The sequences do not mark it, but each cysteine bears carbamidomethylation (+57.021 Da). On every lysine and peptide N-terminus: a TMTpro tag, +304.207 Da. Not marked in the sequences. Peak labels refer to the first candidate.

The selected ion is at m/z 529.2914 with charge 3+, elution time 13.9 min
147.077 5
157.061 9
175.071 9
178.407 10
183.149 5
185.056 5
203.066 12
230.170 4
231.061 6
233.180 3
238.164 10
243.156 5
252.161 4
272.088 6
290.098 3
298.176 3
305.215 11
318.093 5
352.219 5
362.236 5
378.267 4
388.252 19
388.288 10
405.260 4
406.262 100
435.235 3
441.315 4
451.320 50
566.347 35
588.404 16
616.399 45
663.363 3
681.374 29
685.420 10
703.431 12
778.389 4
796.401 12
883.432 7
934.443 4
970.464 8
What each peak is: y_1+ = 451.320, y_2+ = 566.347, y_3+ = 681.374, y_4+ = 796.401, y_5+ = 883.432, y_6+ = 970.464, b_1+ = 406.262, b_3+ = 616.399, b_4+ = 703.431, y_3-H2O+ = 663.363, y_4-H2O+ = 778.389, b_4-H2O+ = 685.420, a_1+ = 378.267, a_3+ = 588.404, SS-CO internal = 147.077, SS-H2O internal = 157.061, SS internal = 175.071, SD-H2O internal = 185.056, SD internal = 203.066, DD internal = 231.061, SSD-H2O internal = 272.088, SSD internal = 290.098, PIS internal = 298.176, SDD internal = 318.093, cleaved tag = 305.215
Candidate: TPISSDDDK
Posterior probability: 99%
Other candidates: none
Mods: only the fixed ones; Formula: C55[13C]14H114N12[15N]4O25; Matched intensity: 81%; Bonds covered: 7 of 8; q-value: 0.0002; Organism: Homo sapiens

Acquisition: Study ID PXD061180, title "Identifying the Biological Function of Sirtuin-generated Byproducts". The sample was sourced from Homo sapiens. Recorded for this sample: strain: HCT116; material: cell lysate; extract: soluble fraction after 48-58 °C heat gradient; multiplexed treatments: water control, O-acetyl-ADP-ribose, ADP-ribose, nicotinamide, NAD, AMP (1 mM each). Digestion: trypsin. Instrument = Orbitrap Fusion Lumos; fragmentation = HCD.